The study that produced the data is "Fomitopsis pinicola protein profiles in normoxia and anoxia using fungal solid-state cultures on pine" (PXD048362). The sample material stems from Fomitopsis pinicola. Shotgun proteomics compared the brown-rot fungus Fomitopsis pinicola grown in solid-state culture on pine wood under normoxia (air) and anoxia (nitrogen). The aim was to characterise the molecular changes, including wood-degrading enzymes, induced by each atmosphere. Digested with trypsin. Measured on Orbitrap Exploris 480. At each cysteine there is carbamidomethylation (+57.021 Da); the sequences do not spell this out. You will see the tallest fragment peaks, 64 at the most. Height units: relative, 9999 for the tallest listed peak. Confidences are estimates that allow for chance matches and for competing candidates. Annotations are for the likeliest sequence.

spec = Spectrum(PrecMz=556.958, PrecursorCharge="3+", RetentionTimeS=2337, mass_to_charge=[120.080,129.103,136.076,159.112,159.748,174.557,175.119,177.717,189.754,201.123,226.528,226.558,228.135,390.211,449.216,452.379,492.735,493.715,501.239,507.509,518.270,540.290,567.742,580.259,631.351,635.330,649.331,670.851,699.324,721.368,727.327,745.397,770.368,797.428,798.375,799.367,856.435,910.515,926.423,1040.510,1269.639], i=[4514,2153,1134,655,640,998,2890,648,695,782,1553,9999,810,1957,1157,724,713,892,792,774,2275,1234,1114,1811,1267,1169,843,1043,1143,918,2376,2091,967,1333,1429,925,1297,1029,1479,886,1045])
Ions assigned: 175.119 y1; 540.290 y4; 797.428 y6; 910.515 y7; 1269.639 y10; 635.330 y10 2+; 670.851 y11 2+; 721.368 y12 2+; 228.135 b2; 390.211 y6-H2O 2+
Sequence: INTATEEIEKDLHR (near certain)
PTMs: none
Calculated mass: 1667.8479 Da
Intensity explained: 22%
Bond coverage: 7 of 13
Source protein: Rab-GAP TBC domain-containing protein (FOMPIDRAFT_1023536, S8FRZ0)
Measured neutral mass: 1667.852 Da
Order taken from the database: I1-N2, T5-E7, E9-K10, D11-H13
Another precursor seems to contribute: RYEMFAQNLQQSR (3+, m/z 557.61): 449.216 b3; 518.270 y4; 580.259 b4; 631.351 y5; 727.327 b5; 745.397 y6; 926.423 b7